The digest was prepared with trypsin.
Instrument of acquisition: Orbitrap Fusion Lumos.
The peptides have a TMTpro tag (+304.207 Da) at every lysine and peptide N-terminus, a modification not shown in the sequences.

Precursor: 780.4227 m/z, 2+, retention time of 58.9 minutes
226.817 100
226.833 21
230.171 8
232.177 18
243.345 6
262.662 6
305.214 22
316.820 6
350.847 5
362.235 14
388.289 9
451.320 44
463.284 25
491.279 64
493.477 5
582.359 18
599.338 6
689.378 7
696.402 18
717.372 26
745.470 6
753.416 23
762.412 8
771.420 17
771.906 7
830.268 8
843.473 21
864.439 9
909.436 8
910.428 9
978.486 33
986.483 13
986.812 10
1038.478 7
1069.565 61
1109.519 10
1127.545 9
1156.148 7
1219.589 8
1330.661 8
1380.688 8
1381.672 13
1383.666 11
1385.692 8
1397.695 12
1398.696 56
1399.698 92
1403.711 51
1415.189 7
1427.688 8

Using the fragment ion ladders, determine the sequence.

Precursor: m/z 780.4227; charge: 2+; neutral mass: 1558.831 Da.

y ions, from the C-terminus, starting at water plus a proton (19.018):
y1 451.320: +432.302 = K(+304.21)
y2 582.359: +131.039 = M
y3 696.402: +114.043 = N
y4 843.473: +147.071 = F
y6 1069.565: +226.092 = a gap consistent with E + P
Gap from the last y ion to MH+: 490.27 = a gap consistent with W, or A + D, or E + G, after taking off the terminal +304.21

The b series is read from the N-terminus and starts from a proton (1.007):
b1 362.235: +361.228 = G with the terminal +304.21
b2 491.279: +129.044 = E
b4 717.372: +226.093 = a gap consistent with E + P
b5 864.439: +147.067 = F
b6 978.486: +114.047 = N
b7 1109.519: +131.033 = M
What remains between the final b ion and the whole peptide (MH+, less water)? 432.31 = K(+304.21)

So far the sequence reads GE<gap 226.093>FNMK, with masses in place of the unread parts.

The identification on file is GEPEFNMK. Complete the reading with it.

Gap 226.093 -> PE (226.095)
The whole peptide comes to 1558.831 Da, against 1558.831 measured.

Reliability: firm
Ion assignments:
451.320 y1
582.359 y2
696.402 y3
843.473 y4
1069.565 y6
362.235 b1
491.279 b2
717.372 b4
864.439 b5
978.486 b6
1109.519 b7
463.284 a2
689.378 a4
771.420 prec-H2O^2
771.906 prec-NH3^2
305.214 intact tag